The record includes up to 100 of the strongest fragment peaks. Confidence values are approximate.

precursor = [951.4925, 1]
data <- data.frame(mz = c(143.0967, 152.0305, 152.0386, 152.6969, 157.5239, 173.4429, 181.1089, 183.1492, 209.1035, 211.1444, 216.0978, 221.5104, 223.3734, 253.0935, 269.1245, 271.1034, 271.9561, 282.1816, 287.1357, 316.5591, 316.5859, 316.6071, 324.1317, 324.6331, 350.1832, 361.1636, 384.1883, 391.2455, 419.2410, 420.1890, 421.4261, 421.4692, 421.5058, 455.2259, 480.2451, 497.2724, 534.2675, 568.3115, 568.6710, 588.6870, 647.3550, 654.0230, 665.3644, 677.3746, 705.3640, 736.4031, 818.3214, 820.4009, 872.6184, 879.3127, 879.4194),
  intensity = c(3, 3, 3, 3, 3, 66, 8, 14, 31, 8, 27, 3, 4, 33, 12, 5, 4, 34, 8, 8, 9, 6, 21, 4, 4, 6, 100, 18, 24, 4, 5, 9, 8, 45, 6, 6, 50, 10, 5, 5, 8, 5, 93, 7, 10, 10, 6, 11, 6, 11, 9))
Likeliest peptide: NTAPLAHDL
Confidence in the match: firm, 99%
Mods: none
Monoisotopic mass: 950.4821 Da
Mass error: +3.2 ppm
Intensity explained: 70%
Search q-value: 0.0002
Protein: Serine/threonine-protein kinase MRCK beta (CDC42BPB, Q9Y5S2)
Organism: Homo sapiens
Precursor neutral mass: 950.485 Da
Order not fixed by the main ion series: N1-T2
Peak annotations:
- 384.1883: b4
- 665.3644: y6
- 534.2675: int(PLAHD)
- 455.2259: y4
- 282.1816: int(APL)
- 253.0935: int(HD)
- 209.1035: int(AH)
- 216.0978: b2
- 419.2410: int(PLAH)
- 324.1317: int(AHD)
- 183.1492: int(PL-CO)
- 820.4009: b8
- 705.3640: b7
- 568.3115: b6
- 736.4031: y7
- 287.1357: b3
- 211.1444: int(PL)
- 181.1089: int(AH-CO)
- 647.3550: y6-H2O
- 677.3746: a7
- 480.2451: b5-NH3
- 497.2724: b5

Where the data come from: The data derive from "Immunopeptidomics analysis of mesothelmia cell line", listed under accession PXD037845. The sample was prepared from Homo sapiens. Sample preparation did not include digestion with a protease. Note that the instrument was Orbitrap Fusion.